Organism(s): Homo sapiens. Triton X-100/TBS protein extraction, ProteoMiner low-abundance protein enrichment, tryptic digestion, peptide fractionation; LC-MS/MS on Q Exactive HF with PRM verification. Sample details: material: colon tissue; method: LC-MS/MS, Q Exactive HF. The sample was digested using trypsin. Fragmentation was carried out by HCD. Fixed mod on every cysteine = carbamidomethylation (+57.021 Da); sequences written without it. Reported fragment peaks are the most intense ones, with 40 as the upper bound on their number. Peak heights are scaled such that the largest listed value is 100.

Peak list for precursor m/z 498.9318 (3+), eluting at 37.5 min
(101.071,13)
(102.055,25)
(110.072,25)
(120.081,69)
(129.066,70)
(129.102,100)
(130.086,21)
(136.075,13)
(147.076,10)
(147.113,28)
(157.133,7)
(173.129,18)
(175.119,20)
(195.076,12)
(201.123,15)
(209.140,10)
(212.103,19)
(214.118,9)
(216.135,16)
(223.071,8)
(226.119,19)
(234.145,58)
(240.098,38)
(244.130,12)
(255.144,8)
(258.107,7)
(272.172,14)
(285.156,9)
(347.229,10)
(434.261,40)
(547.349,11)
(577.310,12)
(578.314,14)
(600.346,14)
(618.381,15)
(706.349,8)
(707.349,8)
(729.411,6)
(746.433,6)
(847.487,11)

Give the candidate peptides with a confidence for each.
EQFDKTQAISISK
Match confidence: 99%

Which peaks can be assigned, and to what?
101.071 immonium Q, 102.055 a1, 120.081 immonium F, 129.102 y1-H2O, 130.086 y1-NH3, 147.113 y1, 173.129 internal IS-CO, 201.123 internal IS, 216.135 y2-H2O, 234.145 y2, 240.098 b2-H2O, 244.130 internal DK, 258.107 b2, 347.229 y3, 434.261 y4, 547.349 y5, 618.381 y6, 729.411 y7-NH3, 746.433 y7, 847.487 y8

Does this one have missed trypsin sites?
1, located after K5.

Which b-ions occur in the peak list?
b2.

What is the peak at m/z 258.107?
At m/z 258.107: b2, corresponding to the first 2 residues (EQ), charge 1+.

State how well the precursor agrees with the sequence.
Expected m/z 498.9315; deviation +0.7 ppm.